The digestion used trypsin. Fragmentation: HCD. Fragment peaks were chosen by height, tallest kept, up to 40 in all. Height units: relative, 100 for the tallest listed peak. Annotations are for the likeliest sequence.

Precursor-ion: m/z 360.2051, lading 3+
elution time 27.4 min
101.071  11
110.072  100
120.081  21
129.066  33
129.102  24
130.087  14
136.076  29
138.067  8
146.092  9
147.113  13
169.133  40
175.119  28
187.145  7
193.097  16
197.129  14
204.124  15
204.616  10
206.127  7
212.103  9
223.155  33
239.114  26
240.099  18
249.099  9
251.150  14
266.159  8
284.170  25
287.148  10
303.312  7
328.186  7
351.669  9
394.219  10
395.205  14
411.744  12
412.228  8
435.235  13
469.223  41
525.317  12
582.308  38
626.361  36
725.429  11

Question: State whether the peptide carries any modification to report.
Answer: Negative.

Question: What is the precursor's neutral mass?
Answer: M = (m/z − 1.00728) × 3 = 1077.593 Da.

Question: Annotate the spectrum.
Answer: 110.072 -> H immonium; 169.133 -> int(PV-CO); 626.361 -> y5; 239.114 -> b2-H2O; 284.170 -> y2; 129.102 -> y1-H2O; 240.099 -> b2-NH3; 197.129 -> int(PV); 130.087 -> y1-NH3; 395.205 -> y3-NH3; 147.113 -> y1; 435.235 -> b4-H2O; 411.744 -> y7++; 525.317 -> y4; 725.429 -> y6; 101.071 -> a1; 394.219 -> y3-H2O; 266.159 -> y2-H2O; 412.228 -> y3

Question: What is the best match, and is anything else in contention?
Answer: QQPVTLQHK, probability 99%

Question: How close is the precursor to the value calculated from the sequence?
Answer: The calculated value is m/z 360.2050, and the resulting error is +0.4 ppm.

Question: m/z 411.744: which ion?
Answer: The ion observed at m/z 411.744 is y7++. It represents the last 7 residues (PVTLQHK), charge 2+.

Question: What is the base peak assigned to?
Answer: m/z 110.072 is assigned as H immonium, that is, the immonium ion of histidine.

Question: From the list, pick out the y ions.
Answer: y1, y2, y3, y4, y5, y6 and y7.